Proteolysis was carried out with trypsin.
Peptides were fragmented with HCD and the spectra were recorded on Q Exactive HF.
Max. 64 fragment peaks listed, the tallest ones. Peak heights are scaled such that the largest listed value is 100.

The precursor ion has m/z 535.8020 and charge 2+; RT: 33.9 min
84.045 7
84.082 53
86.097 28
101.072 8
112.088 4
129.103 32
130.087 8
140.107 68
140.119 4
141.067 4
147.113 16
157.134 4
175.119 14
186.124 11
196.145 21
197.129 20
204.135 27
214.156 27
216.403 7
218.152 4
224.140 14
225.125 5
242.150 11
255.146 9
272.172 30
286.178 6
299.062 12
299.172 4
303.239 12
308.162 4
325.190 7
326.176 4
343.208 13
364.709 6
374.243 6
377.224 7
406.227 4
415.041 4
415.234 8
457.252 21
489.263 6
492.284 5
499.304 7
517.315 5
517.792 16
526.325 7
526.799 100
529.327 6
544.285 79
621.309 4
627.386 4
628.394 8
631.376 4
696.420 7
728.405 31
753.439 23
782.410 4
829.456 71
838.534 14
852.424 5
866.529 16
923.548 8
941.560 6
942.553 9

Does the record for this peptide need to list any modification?
Yes, the peptide has propionylation on K4.

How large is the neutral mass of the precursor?
The value is 1069.589 Da, the product of (m/z − 1.00728) and 2.

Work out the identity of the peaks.
y1	175.119
y2	272.172
y3	343.208
y4	457.252
y5	544.285
y6++	364.709
y7	829.456
y7++	415.234
b2	242.150
y2-NH3	255.146
y7-H2O++	406.227
b2-H2O	224.140
b2-NH3	225.125
b3-H2O	325.190
b3-NH3	326.176
b7-NH3	782.410
a1	101.072
a2	214.156
prec-H2O++	526.799
int. TK(prop)	286.178
Imm-Q-NH3	84.045
Imm-L/I	86.097
Imm-R-NH3	112.088

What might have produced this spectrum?
QLTK(prop)SNAPR
Probability: 90%

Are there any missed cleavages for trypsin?
None.

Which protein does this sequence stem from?
Glutamate dehydrogenase 2, mitochondrial (GLUD2, P49448), residues 387 to 395 (shared; other genes: 1).